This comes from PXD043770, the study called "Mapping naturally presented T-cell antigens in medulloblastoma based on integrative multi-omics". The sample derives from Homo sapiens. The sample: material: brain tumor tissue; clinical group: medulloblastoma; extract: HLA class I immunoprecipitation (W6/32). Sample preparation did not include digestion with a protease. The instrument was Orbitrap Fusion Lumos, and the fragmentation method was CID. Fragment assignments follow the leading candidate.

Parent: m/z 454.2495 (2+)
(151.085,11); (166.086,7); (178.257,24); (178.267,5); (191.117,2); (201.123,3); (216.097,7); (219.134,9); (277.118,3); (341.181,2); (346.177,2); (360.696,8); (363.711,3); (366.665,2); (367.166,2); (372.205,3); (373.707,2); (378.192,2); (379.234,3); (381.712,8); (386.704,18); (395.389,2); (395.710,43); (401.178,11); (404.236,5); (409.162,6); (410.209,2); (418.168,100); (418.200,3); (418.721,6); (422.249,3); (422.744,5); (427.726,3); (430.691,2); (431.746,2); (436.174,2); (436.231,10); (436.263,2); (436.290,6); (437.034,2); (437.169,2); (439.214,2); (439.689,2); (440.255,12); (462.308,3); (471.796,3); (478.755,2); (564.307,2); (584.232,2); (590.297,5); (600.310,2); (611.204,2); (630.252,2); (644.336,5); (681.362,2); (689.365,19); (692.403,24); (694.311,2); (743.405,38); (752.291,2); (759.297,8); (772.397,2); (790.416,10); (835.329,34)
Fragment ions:
y2 +TV	219.134
y5 +VM[Oxidation]V	564.307
y6 +K	692.403
b2 +SQ	216.097
b5 +KVM[Oxidation]	590.297
b6 +V	689.365
b7 +T	790.416
b7++	395.710
y2-H2O	201.123
b7-H2O	772.397
b7-H2O++	386.704
precursor-CH4SO++	422.249
int. VM[Oxidation]V	346.177
Best match: SQKVM[Oxidation]VTV (0.99)
Modifications: oxidation on M5; Elemental formula: C38H70N10O13S; Monoisotopic mass: 906.4845 Da; Matched intensity: 28%; Bond coverage: 5 of 7; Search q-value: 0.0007; Protein: 3'-5' exoribonuclease HELZ2 (HELZ2, Q9BYK8); Position in protein: 1329-1336; Neutral mass: 906.484 Da; Order taken from the database: S1-Q2, V4-M5